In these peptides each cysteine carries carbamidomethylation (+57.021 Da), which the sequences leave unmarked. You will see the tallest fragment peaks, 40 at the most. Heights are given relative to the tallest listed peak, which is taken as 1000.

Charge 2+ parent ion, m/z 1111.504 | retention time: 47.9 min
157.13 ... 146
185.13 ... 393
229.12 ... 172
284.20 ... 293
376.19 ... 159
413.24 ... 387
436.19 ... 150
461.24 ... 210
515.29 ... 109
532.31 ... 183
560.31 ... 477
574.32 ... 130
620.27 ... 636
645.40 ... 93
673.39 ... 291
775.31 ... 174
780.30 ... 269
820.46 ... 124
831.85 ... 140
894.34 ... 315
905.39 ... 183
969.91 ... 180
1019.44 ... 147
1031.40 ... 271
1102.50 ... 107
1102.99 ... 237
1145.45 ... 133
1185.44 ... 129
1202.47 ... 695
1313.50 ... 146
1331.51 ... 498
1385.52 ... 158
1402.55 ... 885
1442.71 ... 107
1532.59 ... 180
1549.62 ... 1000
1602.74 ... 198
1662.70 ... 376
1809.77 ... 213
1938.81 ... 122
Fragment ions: 436.19 (y3) | 620.27 (y5) | 780.30 (y6) | 894.34 (y7) | 1031.40 (y8) | 1145.45 (y9) | 1202.47 (y10) | 1331.51 (y11) | 1402.55 (y12) | 1549.62 (y13) | 775.31 (y13 2+) | 1662.70 (y14) | 831.85 (y14 2+) | 1809.77 (y15) | 905.39 (y15 2+) | 1938.81 (y16) | 969.91 (y16 2+) | 1019.44 (y17 2+) | 185.13 (b2) | 284.20 (b3) | 413.24 (b4) | 560.31 (b5) | 673.39 (b6) | 820.46 (b7) | 1442.71 (b13) | 1602.74 (b14) | 1185.44 (y10-NH3) | 1313.50 (y11-H2O) | 1385.52 (y12-NH3) | 1532.59 (y13-NH3) | 157.13 (a2) | 532.31 (a5) | 645.40 (a6) | 1102.50 (precursor-H2O 2+) | 1102.99 (precursor-NH3 2+) | 229.12 (int VE) | 376.19 (int VEF) | 461.24 (int LFAE)
ID: ALVEFLFAEGNHNCPSCEK
Probability: 99%
Other candidates: n/a
Mods: only the fixed ones
Molecular formula: C96H144N26O31S2
Calculated monoisotopic mass: 2220.9932 Da
Cleavages seen: 14 of 18
Species: Cupriavidus necator
Precursor neutral mass: 2220.993 Da
Order taken from the database: A1-L2, P15-S16, C17-K19

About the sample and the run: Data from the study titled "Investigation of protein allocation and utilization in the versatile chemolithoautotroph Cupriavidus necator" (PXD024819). The sample material stems from Cupriavidus necator H16. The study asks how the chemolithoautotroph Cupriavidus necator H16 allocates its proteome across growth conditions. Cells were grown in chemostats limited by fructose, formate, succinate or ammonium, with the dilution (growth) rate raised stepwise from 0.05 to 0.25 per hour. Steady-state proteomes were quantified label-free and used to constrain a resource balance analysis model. Recorded for this sample: strain: H16 (DSM 428); genome: GCA_000009285.2; material: whole cells; setting: chemostat steady state; medium: minimal medium, ammonium limitation (fructose carbon source); dilution rate: 0.25 per hour. Enzyme: trypsin. Acquisition: HCD on Q Exactive HF.